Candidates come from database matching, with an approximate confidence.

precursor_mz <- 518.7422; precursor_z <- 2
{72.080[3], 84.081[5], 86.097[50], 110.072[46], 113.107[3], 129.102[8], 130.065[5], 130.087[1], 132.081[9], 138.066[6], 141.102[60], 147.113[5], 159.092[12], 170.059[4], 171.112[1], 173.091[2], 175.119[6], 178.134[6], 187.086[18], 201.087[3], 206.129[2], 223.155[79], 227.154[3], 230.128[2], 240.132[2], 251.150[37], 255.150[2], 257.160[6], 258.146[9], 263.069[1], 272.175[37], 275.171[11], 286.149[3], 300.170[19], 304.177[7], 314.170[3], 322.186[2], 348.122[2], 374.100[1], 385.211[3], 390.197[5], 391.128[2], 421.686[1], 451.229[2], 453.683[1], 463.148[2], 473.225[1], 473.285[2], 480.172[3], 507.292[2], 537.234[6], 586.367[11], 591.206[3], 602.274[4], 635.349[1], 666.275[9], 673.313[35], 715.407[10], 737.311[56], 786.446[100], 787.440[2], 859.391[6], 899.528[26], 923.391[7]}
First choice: LWAEM[+15.9949]DQK
ID confidence: 0.99
Molecular formula: C45H69N11O15S
Monoisotopic mass: 1035.4695 Da
Precursor error: +0.3 ppm
Cleavages seen: 7 of 7
Taxon: Sordaria macrospora
Measured neutral mass: 1035.470 Da
Order taken from the database: none
Assignments:
  84.081 Imm-K-NH3
  86.097 Imm-L/I
  129.102 y1-H2O
  130.087 y1-NH3
  147.113 y1
  159.092 Imm-W
  257.160 y2-H2O
  258.146 y2-NH3
  272.175 a2
  275.171 y2
  300.170 b2
  348.122 internal-AEM[+15.9949]
  390.197 y3
  391.128 internal-M[+15.9949]DQ
  453.683 y7-NH3^2
  463.148 internal-AEM[+15.9949]D
  537.234 y4
  602.274 y5-CH4SO
  666.275 y5
  673.313 y6-CH4SO
  737.311 y6
  859.391 y7-CH4SO
  923.391 y7

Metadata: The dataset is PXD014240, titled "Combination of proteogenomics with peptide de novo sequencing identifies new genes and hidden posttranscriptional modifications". Species sampled: Sordaria macrospora. The enzyme used for digestion was trypsin.